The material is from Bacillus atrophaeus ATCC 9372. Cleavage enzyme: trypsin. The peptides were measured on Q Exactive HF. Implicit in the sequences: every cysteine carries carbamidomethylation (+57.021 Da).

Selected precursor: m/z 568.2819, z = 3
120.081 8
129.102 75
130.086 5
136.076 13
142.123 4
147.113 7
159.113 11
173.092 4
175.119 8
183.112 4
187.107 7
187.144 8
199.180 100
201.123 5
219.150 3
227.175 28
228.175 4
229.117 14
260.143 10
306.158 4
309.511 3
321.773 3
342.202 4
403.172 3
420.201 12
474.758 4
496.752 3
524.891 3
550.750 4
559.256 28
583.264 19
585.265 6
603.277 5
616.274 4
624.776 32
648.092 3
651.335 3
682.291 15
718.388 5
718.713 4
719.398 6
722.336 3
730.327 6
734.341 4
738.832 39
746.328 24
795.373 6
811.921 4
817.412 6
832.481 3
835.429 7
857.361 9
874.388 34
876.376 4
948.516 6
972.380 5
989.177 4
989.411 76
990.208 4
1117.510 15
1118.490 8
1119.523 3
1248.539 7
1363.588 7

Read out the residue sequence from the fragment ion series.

The neutral mass of the precursor (m/z 568.2819, 3+) is 1701.824 Da.

The y-ion series, read from the C-terminus, with a start of 19.018 (water plus a proton):
y1 175.119: +156.101 = R
y2 306.158: +131.039 = M
y3 420.201: +114.043 = N
y4 583.264: +163.063 = Y
y5 746.328: +163.064 = Y
y6 874.388: +128.060 = Q
y7 989.411: +115.023 = D
y8 1117.510: +128.099 = K
y9 1248.539: +131.029 = M
MH+ - last y ion: 454.29 = unidentified residues

What the steps support is [gap 454.29]MKDQYYNMR; they leave the rest open.

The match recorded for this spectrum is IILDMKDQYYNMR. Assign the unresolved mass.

454.29: IILD, 454.279 by calculation
Calculated mass 1701.822 Da; observed 1701.824 Da.

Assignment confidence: 99%
Peak assignments: 199.180 is a2, 989.411 is y7, 738.832 is y11++, 874.388 is y6, 624.776 is y9++, 227.175 is b2, 559.256 is y8++, 746.328 is y5, 583.264 is y4, 1117.510 is y8, 682.291 is y10++, 229.117 is internal-LD, 136.076 is immonium Y, 420.201 is y3, 260.143 is internal-MK, 857.361 is y6-NH3, 175.119 is y1, 1248.539 is y9, 795.373 is y12++, 972.380 is y7-NH3, 201.123 is internal-LD-CO, 342.202 is internal-ILD, 306.158 is y2, 403.172 is y3-NH3